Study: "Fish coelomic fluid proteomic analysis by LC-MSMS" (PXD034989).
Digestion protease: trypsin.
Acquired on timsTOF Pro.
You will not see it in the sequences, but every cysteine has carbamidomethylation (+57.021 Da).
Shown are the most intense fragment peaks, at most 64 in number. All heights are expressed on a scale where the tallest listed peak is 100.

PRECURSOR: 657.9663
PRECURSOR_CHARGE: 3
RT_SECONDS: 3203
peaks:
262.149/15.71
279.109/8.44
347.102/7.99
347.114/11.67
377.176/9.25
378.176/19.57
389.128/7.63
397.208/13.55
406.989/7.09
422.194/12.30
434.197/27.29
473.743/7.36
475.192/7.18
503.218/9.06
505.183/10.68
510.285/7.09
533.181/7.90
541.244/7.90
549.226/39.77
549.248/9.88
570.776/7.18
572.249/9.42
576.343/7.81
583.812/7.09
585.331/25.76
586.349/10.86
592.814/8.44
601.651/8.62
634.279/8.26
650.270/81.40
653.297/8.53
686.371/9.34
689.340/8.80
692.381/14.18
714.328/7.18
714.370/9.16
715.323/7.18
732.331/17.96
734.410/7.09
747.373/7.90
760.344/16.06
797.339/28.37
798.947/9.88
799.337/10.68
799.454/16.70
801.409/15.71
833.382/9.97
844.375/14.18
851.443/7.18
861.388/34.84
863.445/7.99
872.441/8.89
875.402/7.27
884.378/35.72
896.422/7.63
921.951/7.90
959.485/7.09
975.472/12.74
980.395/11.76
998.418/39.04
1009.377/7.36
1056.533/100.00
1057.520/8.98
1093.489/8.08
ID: VKCDAWTINSFTDGDSR
Match probability: 99%
Other possibilities: n/a
Mods: only the fixed ones
Molecular formula: C83H126N24O30S
Error: -1.1 ppm
Intensity explained: 44%
Bonds covered: 11 of 16
Observed mass: 1970.877 Da
Order not shown by the fragments: V1-D4, A5-W6, S16-R17
Fragment assignments: 650.27 y6+; 549.23 y5+; 998.42 y9+; 884.38 y8+; 861.39 b7+; 797.34 y7+; 434.20 y4+; 760.34 b6+; 262.15 y2+; 844.38 b7-NH3+; 422.19 b7-H2O++; 980.40 y9-H2O+; 377.18 y3+; 503.22 b4+; 653.30 b11-NH3++; 1093.49 y10-H2O+; 347.10 int. CDA; 533.18 int. CDAW; 389.13 int. TDGD; 475.19 int. KCDA